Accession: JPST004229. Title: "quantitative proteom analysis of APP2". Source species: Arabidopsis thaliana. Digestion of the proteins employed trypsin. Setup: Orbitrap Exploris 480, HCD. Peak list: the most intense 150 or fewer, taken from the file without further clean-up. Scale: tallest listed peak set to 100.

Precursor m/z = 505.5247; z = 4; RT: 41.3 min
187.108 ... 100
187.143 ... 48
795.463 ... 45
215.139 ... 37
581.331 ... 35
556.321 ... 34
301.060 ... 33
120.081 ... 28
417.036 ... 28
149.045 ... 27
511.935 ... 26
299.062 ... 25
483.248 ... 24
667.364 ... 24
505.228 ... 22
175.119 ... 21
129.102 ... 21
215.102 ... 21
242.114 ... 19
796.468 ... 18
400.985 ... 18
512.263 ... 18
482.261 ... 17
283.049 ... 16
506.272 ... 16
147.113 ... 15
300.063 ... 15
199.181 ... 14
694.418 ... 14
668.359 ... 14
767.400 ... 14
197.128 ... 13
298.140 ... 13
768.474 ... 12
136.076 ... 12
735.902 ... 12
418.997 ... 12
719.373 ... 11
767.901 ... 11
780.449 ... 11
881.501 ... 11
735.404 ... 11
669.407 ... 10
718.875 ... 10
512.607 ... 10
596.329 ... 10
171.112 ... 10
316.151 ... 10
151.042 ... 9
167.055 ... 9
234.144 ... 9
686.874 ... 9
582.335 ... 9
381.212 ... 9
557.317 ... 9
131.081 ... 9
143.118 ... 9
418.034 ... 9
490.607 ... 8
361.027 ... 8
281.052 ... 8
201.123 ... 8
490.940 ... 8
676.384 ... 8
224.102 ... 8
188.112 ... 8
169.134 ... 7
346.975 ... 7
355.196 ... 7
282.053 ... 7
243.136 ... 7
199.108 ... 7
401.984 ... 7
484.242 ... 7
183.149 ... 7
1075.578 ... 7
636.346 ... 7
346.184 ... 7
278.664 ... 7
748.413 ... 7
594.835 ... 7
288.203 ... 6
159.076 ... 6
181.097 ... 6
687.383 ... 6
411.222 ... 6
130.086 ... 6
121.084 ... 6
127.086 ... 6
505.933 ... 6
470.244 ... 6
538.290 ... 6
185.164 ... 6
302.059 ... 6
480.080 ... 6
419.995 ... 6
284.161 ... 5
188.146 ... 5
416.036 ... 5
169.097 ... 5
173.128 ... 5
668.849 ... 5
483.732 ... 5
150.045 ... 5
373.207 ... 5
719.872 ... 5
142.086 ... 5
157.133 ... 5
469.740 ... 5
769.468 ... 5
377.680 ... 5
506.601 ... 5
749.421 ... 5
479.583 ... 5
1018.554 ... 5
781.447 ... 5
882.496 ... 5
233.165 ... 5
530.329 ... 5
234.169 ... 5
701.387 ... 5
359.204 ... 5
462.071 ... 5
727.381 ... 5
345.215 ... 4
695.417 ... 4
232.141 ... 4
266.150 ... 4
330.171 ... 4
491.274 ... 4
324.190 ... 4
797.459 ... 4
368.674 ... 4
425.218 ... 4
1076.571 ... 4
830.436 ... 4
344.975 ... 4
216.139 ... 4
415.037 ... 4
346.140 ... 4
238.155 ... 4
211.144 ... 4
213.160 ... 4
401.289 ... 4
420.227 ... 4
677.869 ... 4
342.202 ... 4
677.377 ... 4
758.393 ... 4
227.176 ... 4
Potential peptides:
1. ASTIIPTM(+15.99)IGHTIAIHNGR (prob. 99%)
Modified residues: oxidation on M8
Elemental formula: C87H147N27O26S
Calculated monoisotopic mass: 2018.0731 Da
Bonds covered: 16 of 18
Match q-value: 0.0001
Source protein: Small ribosomal subunit protein uS19c (rps19, P56808)
Protein positions: 37-55
Neutral mass: 2018.070 Da
Assigned peaks: a(2) = 131.081, b(2) = 159.076, y(1) = 175.119, y(2) = 232.141, b(3)-H2O = 242.114, a(4) = 345.215, y(3) = 346.184, b(4)-H2O = 355.196, y(10)+++ = 359.204, b(4) = 373.207, y(13)+++ = 479.583, y(4) = 483.248, y(14)+++ = 511.935, y(10)++ = 538.290, y(11)++ = 594.835, y(5) = 596.329, y(6) = 667.364, y(12)++ = 668.359, y(13)-CH4SO++ = 686.874, y(13)++ = 718.875, y(13)++ M+1 = 719.373, y(13)++ M+2 = 719.872, y(14)-CH4SO++ = 735.404, y(14)-CH4SO++ M+1 = 735.902, y(14)-H2O++ = 758.393, y(14)++ = 767.400, y(14)++ M+1 = 767.901, y(7) = 780.449, y(7) M+1 = 781.447, y(8) = 881.501, y(9) = 1018.554, y(10) = 1075.578, y(10) M+1 = 1076.571
Probably mixed in: DVTIVTFSK, 2+, precursor 505.28. Ions: y(1) = 147.113, b(2) = 215.102, y(2) = 234.144, b(3) = 316.151, y(3) = 381.212, y(4) = 482.261, y(5) = 581.331, y(6) = 694.418, y(7) = 795.463